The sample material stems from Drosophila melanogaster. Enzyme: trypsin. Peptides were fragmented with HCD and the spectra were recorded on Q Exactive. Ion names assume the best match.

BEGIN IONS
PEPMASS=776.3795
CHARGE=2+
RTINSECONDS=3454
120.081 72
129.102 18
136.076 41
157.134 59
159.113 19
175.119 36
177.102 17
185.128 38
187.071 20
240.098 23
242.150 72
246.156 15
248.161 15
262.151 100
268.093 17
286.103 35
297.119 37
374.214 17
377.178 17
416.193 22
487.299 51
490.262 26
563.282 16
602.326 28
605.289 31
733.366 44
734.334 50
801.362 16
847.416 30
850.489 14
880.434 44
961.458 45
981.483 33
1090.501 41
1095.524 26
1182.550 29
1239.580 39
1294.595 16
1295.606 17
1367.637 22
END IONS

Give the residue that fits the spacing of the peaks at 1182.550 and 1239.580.
Gap: 57.030 | Match: glycine (G) | Residue mass: 57.021

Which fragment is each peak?
175.119 is y1 +R, 246.156 is y2 +A, 374.214 is y3 +Q, 487.299 is y4 +L, 602.326 is y5 +D, 733.366 is y6 +M, 880.434 is y7 +F, 981.483 is y8 +T, 1095.524 is y9 +N, 1182.550 is y10 +S, 1239.580 is y11 +G, 1367.637 is y13 +GA, 185.128 is b2 +AL, 242.150 is b3 +G, 157.134 is a2, 120.081 is F immonium

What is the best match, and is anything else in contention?
ALGAGSNTFMDLQAR (very strong, 99%)

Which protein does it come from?
Ubiquilin-like protein (Ubqn, Q9VWD9), residues 113 to 127.

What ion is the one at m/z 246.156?
m/z 246.156 represents y2, namely the last 2 residues (AR), charge 1+.

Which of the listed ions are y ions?
y1, y2, y3, y4, y5, y6, y7, y8, y9, y10, y11 and y13.

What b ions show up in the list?
b2 and b3.